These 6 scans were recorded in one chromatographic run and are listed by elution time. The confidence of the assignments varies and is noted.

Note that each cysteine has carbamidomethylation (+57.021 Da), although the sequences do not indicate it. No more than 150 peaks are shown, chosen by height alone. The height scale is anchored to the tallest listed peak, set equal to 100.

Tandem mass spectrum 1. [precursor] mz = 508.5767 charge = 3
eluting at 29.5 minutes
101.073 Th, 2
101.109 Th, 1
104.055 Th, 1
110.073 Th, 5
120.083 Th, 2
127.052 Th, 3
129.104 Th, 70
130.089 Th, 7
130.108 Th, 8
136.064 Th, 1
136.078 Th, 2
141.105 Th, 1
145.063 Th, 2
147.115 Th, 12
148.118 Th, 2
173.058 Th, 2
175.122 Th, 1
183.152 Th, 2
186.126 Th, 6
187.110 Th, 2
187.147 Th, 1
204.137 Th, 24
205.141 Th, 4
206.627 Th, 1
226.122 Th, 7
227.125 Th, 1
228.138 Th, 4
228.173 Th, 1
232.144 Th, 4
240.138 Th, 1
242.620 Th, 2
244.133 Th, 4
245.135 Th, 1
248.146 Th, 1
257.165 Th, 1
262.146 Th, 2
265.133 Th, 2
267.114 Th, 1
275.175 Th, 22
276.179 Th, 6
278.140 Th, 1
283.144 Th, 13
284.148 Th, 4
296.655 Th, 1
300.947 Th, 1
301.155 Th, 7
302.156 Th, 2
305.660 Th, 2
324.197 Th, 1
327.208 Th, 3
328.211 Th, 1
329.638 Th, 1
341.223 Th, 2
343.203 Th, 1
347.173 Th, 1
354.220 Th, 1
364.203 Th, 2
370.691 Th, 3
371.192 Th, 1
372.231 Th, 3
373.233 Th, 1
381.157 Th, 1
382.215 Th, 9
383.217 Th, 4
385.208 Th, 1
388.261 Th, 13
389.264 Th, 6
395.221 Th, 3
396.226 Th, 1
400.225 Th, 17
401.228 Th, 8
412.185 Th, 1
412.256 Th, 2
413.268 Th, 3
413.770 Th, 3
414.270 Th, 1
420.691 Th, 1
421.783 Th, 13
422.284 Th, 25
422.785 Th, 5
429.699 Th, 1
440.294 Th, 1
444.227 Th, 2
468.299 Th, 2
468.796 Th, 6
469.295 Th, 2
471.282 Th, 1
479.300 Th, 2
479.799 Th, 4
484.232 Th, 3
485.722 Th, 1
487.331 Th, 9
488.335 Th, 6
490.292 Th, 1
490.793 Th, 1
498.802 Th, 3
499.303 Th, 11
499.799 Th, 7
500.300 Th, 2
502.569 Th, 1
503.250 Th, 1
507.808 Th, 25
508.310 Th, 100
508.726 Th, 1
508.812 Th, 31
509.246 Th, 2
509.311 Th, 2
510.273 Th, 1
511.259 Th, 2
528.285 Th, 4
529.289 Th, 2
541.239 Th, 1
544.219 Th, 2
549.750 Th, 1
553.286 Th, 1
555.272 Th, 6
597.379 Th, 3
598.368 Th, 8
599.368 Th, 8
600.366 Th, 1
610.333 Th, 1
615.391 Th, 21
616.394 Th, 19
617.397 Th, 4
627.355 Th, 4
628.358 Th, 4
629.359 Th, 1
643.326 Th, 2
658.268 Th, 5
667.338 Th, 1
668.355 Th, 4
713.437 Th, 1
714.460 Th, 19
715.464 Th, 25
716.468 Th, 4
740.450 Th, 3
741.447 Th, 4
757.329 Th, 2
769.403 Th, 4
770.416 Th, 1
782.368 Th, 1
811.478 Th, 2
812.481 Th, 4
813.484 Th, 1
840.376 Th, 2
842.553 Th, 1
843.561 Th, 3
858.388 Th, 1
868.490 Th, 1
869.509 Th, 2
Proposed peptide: RTHQSMDNAGFMK selected as M+1 (prob. 0.60)
Fragment annotation:
101.073,imm Q
101.109,imm K
104.055,imm M
110.073,imm H
120.083,imm F
129.104,y1-H2O
130.089,y1-NH3
130.108,y1-H2O iso1
147.115,y1
148.118,y1 iso1
262.146,b4++
296.655,b5-H2O++
305.660,b5++
395.221,b3
396.226,b3 iso1
485.722,b8++
502.569,prec-NH3+++
541.239,b10-NH3++
549.750,b10++
553.286,y5
667.338,y6
782.368,y7

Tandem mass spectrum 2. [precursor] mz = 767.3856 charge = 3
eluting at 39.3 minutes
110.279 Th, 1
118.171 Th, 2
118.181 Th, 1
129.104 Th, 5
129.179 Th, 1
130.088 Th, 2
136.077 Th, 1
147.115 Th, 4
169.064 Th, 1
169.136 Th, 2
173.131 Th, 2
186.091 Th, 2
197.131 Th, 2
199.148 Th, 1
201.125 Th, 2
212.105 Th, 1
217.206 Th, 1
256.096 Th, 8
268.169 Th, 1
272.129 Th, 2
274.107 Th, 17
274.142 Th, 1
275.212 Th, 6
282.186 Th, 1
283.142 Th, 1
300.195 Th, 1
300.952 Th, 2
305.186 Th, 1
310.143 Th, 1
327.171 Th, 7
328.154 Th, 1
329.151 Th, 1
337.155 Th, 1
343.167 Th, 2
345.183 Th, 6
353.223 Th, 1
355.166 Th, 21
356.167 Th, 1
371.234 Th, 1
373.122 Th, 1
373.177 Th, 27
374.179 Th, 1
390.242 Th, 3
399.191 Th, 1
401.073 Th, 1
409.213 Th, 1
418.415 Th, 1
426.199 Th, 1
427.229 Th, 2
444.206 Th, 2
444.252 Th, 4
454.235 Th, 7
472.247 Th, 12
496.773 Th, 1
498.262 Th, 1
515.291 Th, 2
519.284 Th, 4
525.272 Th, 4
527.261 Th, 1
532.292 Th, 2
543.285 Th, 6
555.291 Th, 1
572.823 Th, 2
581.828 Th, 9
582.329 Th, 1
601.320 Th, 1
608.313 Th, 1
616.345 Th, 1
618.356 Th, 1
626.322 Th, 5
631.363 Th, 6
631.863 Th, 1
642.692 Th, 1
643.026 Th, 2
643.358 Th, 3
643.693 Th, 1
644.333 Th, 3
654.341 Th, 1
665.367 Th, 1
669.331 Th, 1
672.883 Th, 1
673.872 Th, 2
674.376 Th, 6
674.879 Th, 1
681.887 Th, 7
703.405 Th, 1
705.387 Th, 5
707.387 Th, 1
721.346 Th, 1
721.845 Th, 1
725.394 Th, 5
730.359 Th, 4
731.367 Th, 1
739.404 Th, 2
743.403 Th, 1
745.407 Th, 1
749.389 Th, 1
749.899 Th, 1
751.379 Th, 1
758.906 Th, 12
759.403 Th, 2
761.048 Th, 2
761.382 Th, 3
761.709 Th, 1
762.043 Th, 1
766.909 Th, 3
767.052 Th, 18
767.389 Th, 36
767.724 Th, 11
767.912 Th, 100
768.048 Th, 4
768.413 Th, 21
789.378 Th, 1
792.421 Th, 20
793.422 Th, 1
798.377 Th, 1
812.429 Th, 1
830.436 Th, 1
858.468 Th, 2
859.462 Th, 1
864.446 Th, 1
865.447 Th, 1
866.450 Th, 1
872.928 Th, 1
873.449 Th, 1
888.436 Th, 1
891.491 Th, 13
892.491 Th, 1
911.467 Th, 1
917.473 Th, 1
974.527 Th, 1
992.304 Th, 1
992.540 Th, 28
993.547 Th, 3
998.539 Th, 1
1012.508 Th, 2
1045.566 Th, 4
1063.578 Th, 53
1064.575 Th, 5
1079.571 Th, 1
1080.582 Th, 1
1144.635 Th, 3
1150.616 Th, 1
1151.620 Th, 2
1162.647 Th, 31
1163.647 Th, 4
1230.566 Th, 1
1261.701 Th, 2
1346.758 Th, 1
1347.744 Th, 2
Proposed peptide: AREMLEKPNSMTLENYSSAK selected as M+1 (prob. 0.60)
Fragment annotation:
129.104,y1-H2O
130.088,y1-NH3
136.077,imm Y
147.115,y1
201.125,y2-NH3
305.186,y3
555.291,y5
601.320,b5
644.333,b11++
669.331,y6
721.346,y13++
721.845,y13++ iso1
730.359,b6
731.367,b6 iso1
751.379,b13++
761.048,prec-H2O+++
761.382,prec-NH3+++
767.052,prec+++
767.389,prec+++ iso1
767.724,prec+++ iso2
798.377,y7
858.468,b7
872.928,b15++
911.467,y8
1012.508,y9
1230.566,y11

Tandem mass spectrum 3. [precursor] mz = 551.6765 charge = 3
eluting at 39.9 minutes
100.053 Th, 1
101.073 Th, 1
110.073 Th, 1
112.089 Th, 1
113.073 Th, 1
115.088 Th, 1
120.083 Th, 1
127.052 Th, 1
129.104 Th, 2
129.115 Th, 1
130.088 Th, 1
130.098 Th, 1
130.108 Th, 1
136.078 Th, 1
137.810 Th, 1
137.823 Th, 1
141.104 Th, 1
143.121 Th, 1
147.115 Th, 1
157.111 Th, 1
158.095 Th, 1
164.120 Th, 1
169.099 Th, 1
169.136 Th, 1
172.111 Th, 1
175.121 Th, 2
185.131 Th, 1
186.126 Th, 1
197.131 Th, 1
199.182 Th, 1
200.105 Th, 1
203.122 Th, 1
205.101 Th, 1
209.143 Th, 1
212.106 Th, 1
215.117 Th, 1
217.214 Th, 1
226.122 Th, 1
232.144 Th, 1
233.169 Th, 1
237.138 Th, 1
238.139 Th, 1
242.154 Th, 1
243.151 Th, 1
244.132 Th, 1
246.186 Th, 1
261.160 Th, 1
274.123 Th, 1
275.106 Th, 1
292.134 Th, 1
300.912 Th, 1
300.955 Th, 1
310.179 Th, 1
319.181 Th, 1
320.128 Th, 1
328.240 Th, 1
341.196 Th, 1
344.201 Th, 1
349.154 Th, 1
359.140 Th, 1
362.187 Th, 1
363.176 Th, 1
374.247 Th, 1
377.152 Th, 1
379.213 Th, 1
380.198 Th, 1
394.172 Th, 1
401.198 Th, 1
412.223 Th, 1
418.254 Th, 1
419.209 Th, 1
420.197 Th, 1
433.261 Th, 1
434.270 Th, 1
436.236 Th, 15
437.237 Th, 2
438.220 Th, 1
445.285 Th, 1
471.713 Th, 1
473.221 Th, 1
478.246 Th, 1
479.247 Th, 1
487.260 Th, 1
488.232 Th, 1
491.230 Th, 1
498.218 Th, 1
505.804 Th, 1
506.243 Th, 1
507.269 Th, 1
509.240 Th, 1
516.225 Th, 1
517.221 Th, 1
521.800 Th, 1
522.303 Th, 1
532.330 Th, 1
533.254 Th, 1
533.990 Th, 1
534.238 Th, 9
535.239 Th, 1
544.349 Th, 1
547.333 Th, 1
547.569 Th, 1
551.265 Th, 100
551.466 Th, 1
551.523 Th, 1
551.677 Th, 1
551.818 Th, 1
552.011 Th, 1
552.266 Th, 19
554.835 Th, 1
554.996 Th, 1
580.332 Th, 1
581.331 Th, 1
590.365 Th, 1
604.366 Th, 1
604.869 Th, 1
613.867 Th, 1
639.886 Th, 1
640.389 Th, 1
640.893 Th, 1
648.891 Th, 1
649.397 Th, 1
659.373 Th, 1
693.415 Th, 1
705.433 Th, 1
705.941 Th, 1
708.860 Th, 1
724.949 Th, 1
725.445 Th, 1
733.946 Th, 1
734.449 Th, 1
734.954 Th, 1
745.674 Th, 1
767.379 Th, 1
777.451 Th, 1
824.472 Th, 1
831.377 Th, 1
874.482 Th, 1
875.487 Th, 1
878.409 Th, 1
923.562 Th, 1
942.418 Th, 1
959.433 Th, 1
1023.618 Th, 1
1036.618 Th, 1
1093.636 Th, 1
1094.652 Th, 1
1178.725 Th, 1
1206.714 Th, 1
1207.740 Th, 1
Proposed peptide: GKGIALREPSVVAINK selected as M+1 (prob. 0.90)
Fragment annotation:
112.089,imm R-NH3
113.073,b3-H2O++
129.104,y1-H2O
129.115,imm R
130.088,y1-NH3
147.115,y1
169.099,b2-NH3
186.126,b2
226.122,b3-NH3
243.151,b3
244.132,y2-NH3
261.160,y2
374.247,y3
445.285,y4
532.330,y15+++
544.349,y5
554.835,b11++
604.366,b12++
604.869,b12++ iso1
639.886,b13++
640.389,y12-NH3++
640.893,y12-NH3++ iso1
648.891,y12++
649.397,y12++ iso1
705.433,y13++
705.941,y13++ iso1
724.949,y14-H2O++
725.445,y14-H2O++ iso1
733.946,y14++
734.449,y14++ iso1
734.954,y14++ iso2
1207.740,b12

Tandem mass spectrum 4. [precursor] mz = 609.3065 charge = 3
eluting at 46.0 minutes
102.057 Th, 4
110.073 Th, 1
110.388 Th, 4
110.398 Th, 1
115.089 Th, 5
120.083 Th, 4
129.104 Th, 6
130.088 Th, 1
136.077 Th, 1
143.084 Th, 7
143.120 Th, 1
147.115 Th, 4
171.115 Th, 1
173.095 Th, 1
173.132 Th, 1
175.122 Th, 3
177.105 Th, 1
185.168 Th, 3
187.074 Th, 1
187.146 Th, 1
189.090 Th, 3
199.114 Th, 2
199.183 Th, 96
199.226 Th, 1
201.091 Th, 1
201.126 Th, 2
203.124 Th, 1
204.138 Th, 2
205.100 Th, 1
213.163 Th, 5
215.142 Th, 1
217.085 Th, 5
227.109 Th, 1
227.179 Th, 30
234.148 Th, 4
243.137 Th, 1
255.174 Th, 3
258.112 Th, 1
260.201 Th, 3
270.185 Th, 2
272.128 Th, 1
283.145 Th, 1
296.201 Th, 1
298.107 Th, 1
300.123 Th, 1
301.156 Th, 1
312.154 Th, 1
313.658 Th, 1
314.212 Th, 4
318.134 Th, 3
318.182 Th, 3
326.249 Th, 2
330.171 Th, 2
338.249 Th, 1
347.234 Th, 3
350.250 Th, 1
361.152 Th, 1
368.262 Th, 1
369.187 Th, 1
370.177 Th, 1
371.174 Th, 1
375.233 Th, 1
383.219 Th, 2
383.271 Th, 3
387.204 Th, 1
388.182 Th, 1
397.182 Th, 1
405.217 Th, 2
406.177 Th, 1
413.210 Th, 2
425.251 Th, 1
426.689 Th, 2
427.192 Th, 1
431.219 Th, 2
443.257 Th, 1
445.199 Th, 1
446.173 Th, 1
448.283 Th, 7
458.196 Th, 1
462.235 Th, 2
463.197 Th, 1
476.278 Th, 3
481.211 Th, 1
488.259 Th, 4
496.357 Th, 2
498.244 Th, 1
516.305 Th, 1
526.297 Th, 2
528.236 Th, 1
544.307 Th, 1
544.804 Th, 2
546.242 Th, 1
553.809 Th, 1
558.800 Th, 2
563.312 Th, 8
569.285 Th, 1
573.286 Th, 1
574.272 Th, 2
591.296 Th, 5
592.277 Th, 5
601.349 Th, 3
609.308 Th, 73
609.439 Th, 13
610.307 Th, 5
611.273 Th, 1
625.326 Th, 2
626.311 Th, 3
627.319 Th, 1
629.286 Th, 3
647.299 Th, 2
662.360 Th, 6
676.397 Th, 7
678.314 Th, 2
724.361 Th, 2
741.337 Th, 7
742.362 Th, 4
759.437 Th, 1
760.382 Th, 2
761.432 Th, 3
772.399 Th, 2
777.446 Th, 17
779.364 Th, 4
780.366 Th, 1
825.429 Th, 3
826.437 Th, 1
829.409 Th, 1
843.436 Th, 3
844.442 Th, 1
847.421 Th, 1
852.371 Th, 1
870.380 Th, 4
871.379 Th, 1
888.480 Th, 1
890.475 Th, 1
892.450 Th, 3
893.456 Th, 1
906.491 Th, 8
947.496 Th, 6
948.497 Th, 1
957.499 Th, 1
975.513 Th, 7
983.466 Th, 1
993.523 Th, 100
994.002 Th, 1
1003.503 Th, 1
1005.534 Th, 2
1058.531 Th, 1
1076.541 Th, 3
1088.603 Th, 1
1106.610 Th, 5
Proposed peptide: TPEPTVFALEN(deam)GADAHR (prob. 0.85)
Fragment annotation:
102.057,imm E
110.073,imm H
120.083,imm F
171.115,a2
175.122,y1
199.114,b2
313.658,y6++
371.174,y7++
383.219,y3
426.689,y8-H2O++
427.192,y8-H2O++ iso1
498.244,y4
569.285,y5
625.326,b6
626.311,y6
627.319,y6 iso1
741.337,y7
772.399,b7
825.429,b8-H2O
826.437,b8-H2O iso1
843.436,b8
844.442,b8 iso1
852.371,y8-H2O
870.380,y8
871.379,y8 iso1
983.466,y9

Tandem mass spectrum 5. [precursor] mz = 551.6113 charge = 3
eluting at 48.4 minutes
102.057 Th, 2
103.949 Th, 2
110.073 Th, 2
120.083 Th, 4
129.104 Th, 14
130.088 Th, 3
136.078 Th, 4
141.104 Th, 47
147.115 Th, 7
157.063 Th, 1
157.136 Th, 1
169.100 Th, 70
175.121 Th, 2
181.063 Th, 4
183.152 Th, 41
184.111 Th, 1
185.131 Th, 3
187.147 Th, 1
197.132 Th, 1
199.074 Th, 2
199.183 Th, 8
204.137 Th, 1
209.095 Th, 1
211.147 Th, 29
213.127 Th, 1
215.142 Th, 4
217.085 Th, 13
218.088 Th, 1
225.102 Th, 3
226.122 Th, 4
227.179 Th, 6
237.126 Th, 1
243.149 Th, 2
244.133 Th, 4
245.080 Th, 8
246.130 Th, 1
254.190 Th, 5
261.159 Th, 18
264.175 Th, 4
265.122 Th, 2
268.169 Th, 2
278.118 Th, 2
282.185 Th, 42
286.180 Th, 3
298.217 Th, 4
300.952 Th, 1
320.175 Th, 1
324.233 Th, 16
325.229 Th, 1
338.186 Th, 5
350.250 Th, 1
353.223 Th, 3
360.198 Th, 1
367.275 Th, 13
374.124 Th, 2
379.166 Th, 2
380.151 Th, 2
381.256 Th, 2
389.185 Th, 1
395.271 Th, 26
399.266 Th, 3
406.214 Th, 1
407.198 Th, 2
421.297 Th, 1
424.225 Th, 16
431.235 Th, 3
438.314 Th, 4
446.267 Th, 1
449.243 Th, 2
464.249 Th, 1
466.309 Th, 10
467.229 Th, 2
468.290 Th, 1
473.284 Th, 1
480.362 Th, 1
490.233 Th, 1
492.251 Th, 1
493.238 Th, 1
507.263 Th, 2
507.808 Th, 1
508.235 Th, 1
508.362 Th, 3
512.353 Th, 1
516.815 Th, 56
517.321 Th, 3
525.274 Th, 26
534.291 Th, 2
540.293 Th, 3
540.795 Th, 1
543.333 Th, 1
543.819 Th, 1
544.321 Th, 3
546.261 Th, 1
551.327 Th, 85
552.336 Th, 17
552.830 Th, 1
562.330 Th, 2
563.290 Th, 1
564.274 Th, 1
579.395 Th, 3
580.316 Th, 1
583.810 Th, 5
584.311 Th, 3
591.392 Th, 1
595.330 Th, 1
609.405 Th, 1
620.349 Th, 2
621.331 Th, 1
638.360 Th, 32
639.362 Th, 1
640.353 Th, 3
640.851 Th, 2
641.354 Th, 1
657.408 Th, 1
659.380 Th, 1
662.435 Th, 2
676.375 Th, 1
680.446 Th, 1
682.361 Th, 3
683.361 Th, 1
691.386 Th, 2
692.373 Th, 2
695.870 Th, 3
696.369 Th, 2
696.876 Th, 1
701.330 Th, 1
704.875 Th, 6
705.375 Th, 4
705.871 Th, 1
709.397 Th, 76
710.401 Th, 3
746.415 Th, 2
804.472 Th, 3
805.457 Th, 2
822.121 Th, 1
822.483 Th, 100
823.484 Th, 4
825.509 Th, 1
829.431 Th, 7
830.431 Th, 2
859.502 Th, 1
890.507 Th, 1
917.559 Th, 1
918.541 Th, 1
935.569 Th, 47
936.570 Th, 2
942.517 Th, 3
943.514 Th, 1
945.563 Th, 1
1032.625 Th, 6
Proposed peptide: DEEISHIFSEYRK (prob. 0.90)
Fragment annotation:
102.057,imm E
110.073,imm H
120.083,imm F
129.104,y1-H2O
130.088,y1-NH3
136.078,imm Y
147.115,y1
217.085,a2
218.088,a2 iso1
245.080,b2
374.124,b3
406.214,y6-H2O++
540.293,y8++
540.795,y8++ iso1
583.810,y9++
584.311,y9++ iso1
595.330,y4
640.353,y10++
640.851,y10++ iso1
641.354,y10++ iso2
682.361,y5
683.361,y5 iso1
695.870,y11-H2O++
696.369,y11-H2O++ iso1
696.876,y11-H2O++ iso2
704.875,y11++
705.375,y11++ iso1
705.871,y11++ iso2
829.431,y6
830.431,y6 iso1
942.517,y7
943.514,y7 iso1

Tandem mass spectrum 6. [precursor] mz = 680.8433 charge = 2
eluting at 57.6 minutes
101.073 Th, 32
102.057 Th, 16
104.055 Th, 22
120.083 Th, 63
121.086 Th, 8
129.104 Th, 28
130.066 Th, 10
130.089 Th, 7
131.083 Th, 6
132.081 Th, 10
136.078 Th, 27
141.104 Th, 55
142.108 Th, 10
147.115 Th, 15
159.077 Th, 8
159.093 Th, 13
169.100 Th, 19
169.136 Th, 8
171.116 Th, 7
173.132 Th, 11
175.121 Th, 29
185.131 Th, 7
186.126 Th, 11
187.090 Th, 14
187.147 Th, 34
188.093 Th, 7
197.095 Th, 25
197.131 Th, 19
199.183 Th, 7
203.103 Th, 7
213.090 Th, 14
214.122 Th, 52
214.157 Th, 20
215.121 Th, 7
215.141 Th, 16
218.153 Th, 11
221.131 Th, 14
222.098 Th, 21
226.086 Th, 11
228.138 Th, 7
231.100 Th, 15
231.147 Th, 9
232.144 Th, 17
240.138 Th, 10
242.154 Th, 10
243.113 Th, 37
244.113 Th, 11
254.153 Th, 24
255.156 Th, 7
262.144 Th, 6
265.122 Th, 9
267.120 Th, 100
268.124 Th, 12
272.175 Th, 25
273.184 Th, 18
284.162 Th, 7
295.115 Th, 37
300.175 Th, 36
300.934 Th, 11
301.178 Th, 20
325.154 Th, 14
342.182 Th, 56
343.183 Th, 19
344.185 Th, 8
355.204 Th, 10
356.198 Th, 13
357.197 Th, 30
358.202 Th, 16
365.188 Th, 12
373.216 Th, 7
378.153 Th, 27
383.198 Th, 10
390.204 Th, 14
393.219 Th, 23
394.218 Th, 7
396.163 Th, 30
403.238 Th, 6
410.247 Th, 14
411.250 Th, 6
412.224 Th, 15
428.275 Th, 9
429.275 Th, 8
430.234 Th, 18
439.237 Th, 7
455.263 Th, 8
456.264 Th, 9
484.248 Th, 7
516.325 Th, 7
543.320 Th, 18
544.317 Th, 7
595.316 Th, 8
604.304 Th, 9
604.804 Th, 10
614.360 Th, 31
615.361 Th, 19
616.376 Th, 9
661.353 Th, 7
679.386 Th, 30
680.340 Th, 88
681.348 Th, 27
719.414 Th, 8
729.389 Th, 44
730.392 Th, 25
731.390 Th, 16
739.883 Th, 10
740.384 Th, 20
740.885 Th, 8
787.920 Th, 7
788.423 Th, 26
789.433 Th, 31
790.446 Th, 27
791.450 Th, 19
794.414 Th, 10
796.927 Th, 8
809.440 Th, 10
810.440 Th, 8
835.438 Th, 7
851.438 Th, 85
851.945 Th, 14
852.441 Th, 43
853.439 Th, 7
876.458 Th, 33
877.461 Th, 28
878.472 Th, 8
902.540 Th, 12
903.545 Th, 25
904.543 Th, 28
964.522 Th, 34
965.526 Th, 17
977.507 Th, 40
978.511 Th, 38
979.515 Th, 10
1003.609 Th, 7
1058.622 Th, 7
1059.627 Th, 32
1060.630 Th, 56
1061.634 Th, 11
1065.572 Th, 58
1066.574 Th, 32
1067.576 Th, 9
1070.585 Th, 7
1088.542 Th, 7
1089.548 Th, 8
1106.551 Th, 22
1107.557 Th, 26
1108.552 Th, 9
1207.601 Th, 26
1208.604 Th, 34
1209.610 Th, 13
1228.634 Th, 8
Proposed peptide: MYTIGDYLLDR selected as M+1 (prob. 0.99)
Fragment annotation:
104.055,imm M
136.078,imm Y
175.121,y1
267.120,a2
268.124,a2 iso1
295.115,b2
378.153,b3-H2O
396.163,b3
403.238,y3
516.325,y4
680.340,prec++
794.414,y6
851.438,y7
852.441,y7 iso1
853.439,y7 iso2
964.522,y8
965.526,y8 iso1
1065.572,y9
1066.574,y9 iso1
1067.576,y9 iso2
1228.634,y10

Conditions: Proteins were digested with trypsin. Fragment spectra were generated by HCD and measured on Q Exactive HF-X.